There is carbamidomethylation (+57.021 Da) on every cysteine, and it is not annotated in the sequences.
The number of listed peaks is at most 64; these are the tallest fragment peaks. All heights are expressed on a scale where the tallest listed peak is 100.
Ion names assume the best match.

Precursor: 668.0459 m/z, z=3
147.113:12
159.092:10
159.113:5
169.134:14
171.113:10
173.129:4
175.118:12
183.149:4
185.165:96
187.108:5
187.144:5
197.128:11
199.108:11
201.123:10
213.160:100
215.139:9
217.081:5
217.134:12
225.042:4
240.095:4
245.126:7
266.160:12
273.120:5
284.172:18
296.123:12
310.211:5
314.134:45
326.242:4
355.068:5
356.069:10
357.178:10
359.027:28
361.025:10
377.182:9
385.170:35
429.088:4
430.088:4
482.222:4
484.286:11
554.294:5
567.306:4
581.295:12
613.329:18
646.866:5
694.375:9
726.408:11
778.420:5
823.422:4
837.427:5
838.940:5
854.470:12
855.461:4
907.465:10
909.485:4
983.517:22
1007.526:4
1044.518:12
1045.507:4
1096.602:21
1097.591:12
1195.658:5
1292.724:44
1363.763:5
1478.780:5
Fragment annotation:
b2: 213.160
a2: 185.165
internal PTD: 314.134
y11: 1292.724
internal PTDA: 385.170
y8: 983.517
y9: 1096.602
y2: 284.172
y5: 613.329
internal PV-CO: 169.134
internal PTD-H2O: 296.123
y1: 147.113
internal PTDAPV: 581.295
y2-H2O: 266.160
y7: 854.470
internal PV: 197.128
y4: 484.286
internal PT: 199.108
y6: 726.408
internal PT-CO: 171.113
internal SL: 201.123
y11²⁺: 646.866
y13: 1478.780
y12: 1363.763
internal VIP: 310.211
y10: 1195.658
internal TD: 217.081
y15²⁺: 838.940
internal PTDAP: 482.222
internal SL-CO: 173.129
b3: 326.242
Candidate peptides:
1. IVIPTDAPVLEQIESLHK, probability 99%
Modifications: none
Formula: C91H152N22O28
Explained intensity: 70%
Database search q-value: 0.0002
Observed mass: 2001.116 Da

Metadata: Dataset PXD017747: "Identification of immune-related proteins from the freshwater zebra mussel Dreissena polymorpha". In terms of species, the sample is from Dreissena polymorpha. The proteins had been digested by trypsin. Note that the instrument was Q Exactive HF.